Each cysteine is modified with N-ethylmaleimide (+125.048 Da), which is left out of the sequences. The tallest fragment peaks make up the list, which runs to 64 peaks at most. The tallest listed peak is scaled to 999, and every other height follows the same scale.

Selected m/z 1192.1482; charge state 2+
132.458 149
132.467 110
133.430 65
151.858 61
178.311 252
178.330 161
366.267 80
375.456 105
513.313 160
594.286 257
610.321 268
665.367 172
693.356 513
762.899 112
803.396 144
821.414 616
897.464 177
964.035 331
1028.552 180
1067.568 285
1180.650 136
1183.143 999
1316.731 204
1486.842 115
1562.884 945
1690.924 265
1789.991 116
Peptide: EVVEHVQPTALLGLSTVGGTFTK
Chance of being right: 90%
Elemental formula: C107H175N27O34; Error: +1.0 ppm; Explained intensity: 80%; Bonds covered: 9 of 22; Precursor neutral mass: 2382.282 Da
Explained peaks:
132.458 149 ?
132.467 110 ?
133.430 65 ?
151.858 61 ?
178.311 252 ?
178.330 161 ?
366.267 80 ?
375.456 105 ?
513.313 160 ?
594.286 257 b5
610.321 268 y6
665.367 172 ?
693.356 513 b6
762.899 112 ?
803.396 144 b7-H2O
821.414 616 b7
897.464 177 y9
964.035 331 y19 2+
1028.552 180 y20 2+
1067.568 285 y11
1180.650 136 y12
1183.143 999 prec-H2O 2+
1316.731 204 b12
1486.842 115 b14
1562.884 945 y16
1690.924 265 y17
1789.991 116 y18

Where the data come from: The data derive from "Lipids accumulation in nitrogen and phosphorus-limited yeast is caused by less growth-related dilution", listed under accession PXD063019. The study covers Yarrowia lipolytica and Rhodotorula toruloides. Recorded for this sample: strain: IFO0880; material: cells; method: label-free data-dependent acquisition, Orbitrap Fusion Lumos. Digestion: trypsin. Spectra were acquired by HCD fragmentation.